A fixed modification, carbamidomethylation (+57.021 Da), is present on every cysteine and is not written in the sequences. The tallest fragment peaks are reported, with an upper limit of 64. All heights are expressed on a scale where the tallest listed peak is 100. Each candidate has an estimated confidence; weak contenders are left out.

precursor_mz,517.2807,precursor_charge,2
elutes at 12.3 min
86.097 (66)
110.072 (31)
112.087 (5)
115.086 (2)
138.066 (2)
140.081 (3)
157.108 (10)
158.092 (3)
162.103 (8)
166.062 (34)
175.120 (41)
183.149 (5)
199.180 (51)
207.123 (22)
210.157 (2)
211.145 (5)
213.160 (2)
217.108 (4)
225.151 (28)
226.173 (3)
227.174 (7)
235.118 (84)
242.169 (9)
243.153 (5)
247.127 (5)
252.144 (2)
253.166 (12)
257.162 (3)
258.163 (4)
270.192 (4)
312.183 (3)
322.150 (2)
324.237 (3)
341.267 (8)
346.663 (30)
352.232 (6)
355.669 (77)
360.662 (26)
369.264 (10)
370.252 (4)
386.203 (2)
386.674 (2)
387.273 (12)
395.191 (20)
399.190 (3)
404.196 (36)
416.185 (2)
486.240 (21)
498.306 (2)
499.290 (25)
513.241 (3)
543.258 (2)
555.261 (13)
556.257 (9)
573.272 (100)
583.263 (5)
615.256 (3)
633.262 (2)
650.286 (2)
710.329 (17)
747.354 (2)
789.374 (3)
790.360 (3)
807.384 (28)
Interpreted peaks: 175.12 is y1 | 312.18 is y2 | 486.24 is y4 | 573.27 is y5 | 710.33 is y6 | 355.67 is y6²⁺ | 807.38 is y7 | 404.20 is y7²⁺ | 227.17 is b2 | 157.11 is y1-H2O | 158.09 is y1-NH3 | 555.26 is y5-H2O | 346.66 is y6-H2O²⁺ | 789.37 is y7-H2O | 790.36 is y7-NH3 | 395.19 is y7-H2O²⁺ | 199.18 is a2 | 183.15 is int(IP-CO) | 207.12 is int(PH-CO) | 211.15 is int(IP) | 235.12 is int(PH) | 322.15 is int(PHS) | 86.10 is immonium L/I | 110.07 is immonium H | 112.09 is immonium R-NH3
Putative peptide: LIPHSSSHR [0.99]
Chemical formula: C44H72N16O13
Monoisotopic mass: 1032.5465 Da
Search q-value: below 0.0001

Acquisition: Organism: Mus musculus. The sample: strain: C57BL/6J; material: retina; extract: global proteome (no glycan enrichment). Proteolysis was carried out with trypsin. Measured on LTQ Orbitrap Velos.